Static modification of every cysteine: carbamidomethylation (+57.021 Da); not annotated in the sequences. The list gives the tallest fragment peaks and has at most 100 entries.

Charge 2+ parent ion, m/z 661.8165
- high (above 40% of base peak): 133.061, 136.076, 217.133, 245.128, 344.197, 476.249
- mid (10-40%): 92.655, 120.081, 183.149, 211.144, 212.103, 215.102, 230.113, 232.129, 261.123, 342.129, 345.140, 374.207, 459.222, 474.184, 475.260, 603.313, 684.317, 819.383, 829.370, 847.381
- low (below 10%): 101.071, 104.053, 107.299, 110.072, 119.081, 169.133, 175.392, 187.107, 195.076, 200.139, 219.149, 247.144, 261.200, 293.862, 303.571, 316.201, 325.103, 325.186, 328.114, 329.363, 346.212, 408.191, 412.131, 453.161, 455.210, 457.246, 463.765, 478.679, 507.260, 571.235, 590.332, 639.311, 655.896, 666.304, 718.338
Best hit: TQDEPLYPFVN
ID confidence: 99%
Mods: none | Chemical formula: C61H87N13O20 | Backbone bonds with an ion: 8 of 10 | Organism: Sparus aurata | Observed mass: 1321.618 Da | Order taken from the database: T1-Q2, P8-F9
Identified fragments: 245.128: PF internal, 217.133: PF-CO internal, 133.061: y1, 476.249: y4, 136.076: immonium Y, 344.197: PFV internal, 232.129: y2, 847.381: b7, 120.081: immonium F, 684.317: b6, 211.144: PL internal, 374.207: PLY internal, 345.140: b3, 230.113: b2, 212.103: b2-H2O, 459.222: y4-NH3, 829.370: b7-H2O, 261.123: YP internal, 215.102: y2-NH3, 474.184: b4, 342.129: DEP internal, 183.149: PL-CO internal, 819.383: a7, 219.149: FV-CO internal, 571.235: b5, 408.191: YPF internal, 666.304: b6-H2O, 639.311: y5, 455.210: DEPL internal, 101.071: immonium Q, 507.260: YPFV internal, 328.114: b3-NH3, 247.144: FV internal

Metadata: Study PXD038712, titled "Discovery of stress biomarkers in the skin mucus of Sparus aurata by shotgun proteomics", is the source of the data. Sample: Sparus aurata. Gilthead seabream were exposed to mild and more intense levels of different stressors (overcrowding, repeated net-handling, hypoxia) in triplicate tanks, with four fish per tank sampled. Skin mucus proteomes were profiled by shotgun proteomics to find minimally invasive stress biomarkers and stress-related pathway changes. Proteins were digested with trypsin. Tandem mass spectra were obtained on Q Exactive.